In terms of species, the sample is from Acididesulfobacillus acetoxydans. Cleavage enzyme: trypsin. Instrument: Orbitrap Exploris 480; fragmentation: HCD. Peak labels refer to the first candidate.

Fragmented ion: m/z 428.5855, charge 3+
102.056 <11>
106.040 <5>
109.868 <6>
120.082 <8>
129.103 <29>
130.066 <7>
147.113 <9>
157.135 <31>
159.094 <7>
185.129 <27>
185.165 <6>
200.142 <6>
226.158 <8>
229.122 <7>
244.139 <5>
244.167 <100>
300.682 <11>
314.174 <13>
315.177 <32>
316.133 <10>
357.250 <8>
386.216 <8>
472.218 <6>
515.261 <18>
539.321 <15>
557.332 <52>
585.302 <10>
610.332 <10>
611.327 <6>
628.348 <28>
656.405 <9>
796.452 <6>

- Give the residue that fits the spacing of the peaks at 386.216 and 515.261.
  For a gap of 129.045, the match is glutamate (E), with residue mass 129.043.

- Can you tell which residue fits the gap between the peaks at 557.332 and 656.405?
  The match is valine (V): gap 99.073, residue mass 99.068.

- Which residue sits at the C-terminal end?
  K, lysine.

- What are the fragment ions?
  102.06 is imm E, 129.10 is y1-H2O+, 147.11 is y1+, 157.14 is internal-AL-CO, 159.09 is imm W, 185.13 is internal-AL, 200.14 is b2+, 226.16 is y2-H2O+, 229.12 is internal-VE, 244.17 is y2+, 314.17 is internal-EAL, 316.13 is internal-WE, 357.25 is y3+, 386.22 is b3+, 515.26 is b4+, 539.32 is y5-H2O+, 557.33 is y5+, 610.33 is b5-H2O+, 611.33 is b5-NH3+, 628.35 is b5+, 656.41 is y6+

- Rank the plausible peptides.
  AKWELVEALPK
Estimated confidence: almost certain
Lower-ranked matches: none

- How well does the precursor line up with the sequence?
  Theoretical m/z = 428.5835, thus error = +4.8 ppm.

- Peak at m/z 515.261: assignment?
  m/z 515.261 is due to b4+, that is, the first 4 residues (AKWE), charge 1+.

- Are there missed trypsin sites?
  1, on the C-terminal side of K2.

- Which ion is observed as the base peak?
  Identity of m/z 244.167: y2+ - the last 2 residues (PK), charge 1+.